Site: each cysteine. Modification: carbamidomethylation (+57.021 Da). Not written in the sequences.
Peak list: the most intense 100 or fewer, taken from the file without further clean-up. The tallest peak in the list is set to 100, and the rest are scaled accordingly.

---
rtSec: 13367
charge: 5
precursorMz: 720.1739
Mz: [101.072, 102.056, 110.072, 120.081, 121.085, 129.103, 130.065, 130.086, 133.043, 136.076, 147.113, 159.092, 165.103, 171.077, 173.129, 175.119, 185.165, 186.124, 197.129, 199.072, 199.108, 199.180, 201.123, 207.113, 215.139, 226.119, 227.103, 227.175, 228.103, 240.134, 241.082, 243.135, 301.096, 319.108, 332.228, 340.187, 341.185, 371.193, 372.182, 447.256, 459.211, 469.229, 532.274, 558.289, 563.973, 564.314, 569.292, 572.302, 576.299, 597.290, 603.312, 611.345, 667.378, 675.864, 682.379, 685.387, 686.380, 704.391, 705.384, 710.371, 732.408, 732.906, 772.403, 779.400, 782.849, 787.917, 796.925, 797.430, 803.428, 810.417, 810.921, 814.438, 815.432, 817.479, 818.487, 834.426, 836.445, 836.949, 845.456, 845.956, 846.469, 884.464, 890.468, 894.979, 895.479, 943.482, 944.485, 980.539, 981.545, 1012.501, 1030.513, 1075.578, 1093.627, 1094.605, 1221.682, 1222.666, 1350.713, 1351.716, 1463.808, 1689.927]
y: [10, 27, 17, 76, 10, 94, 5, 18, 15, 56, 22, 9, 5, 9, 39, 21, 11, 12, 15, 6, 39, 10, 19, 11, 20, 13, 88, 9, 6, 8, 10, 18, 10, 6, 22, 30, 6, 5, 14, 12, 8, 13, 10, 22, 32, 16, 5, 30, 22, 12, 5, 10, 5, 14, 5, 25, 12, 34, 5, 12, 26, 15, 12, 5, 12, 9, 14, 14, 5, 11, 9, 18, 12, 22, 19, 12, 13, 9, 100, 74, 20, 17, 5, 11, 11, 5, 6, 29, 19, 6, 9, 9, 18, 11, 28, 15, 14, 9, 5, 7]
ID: NKESLLEESFCGTSIIVPELEGALYLKEDGKK
Probability: 99%
Molecular formula: C159H258N38O54S
Mass error: -0.0 ppm
Cleavages seen: 21 of 31
Protein's organism: Homo sapiens
Stretches of unproven order: N1-E3, F10-I16, G22-A23, G30-K31
Fragment ions: 845.456 = y15^2, 129.103 = y1-H2O, 227.103 = internal PE, 120.081 = imm F, 845.956 = y15^2 13C, 136.076 = imm Y, 199.108 = internal PE-CO, 173.129 = internal SL-CO, 704.391 = y6, 563.973 = y15^3, 340.187 = internal PEL, 572.302 = b5, 980.539 = y8, 1221.682 = y11, 102.056 = imm E, 732.408 = y13^2, 685.387 = b6, 558.289 = y5-H2O, 817.479 = y7, 332.228 = y3, 147.113 = y1, 576.299 = y5, 215.139 = internal LE-CO, 201.123 = internal SL, 818.487 = y7 13C, 981.545 = y8 13C, 243.135 = internal LE, 130.086 = y1-NH3, 814.438 = b7, 1093.627 = y9, 197.129 = internal VP, 133.043 = imm C(cam), 732.906 = y13^2 13C, 1350.713 = y12, 372.182 = b3, 675.864 = y12^2, 797.430 = y14^2 13C, 796.925 = y14^2, 226.119 = b2-NH3, 469.229 = internal PELE, 836.445 = y15-H2O^2, 597.290 = internal PELEGA, 686.380 = y6-H2O, 186.124 = internal GK, 447.256 = y4, 782.849 = b14-H2O^2, 894.979 = y16^2, 895.479 = y16^2 13C, 301.096 = internal CGT-H2O, 199.180 = internal LL-CO, 611.345 = y11^2, 121.085 = imm F 13C, 1351.716 = y12 13C, 787.917 = y14-H2O^2, 836.949 = y15-H2O^2 13C, 227.175 = internal LL, 1030.513 = b9, 459.211 = b4, 1689.927 = y15, 319.108 = internal CGT, 944.485 = b8 13C, 1012.501 = b9-H2O, 943.482 = b8, 371.193 = internal LEGA, 667.378 = b6-H2O, 1463.808 = y13

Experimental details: The sample was obtained from Homo sapiens. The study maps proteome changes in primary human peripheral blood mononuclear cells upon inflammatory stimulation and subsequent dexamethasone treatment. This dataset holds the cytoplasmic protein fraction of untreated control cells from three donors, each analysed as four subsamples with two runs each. The sample: material: peripheral blood mononuclear cells; treatment: untreated control; extract: cytoplasmic proteins; method: LC-MS/MS, Q Exactive. The protease used was trypsin. Ions fragmented via HCD.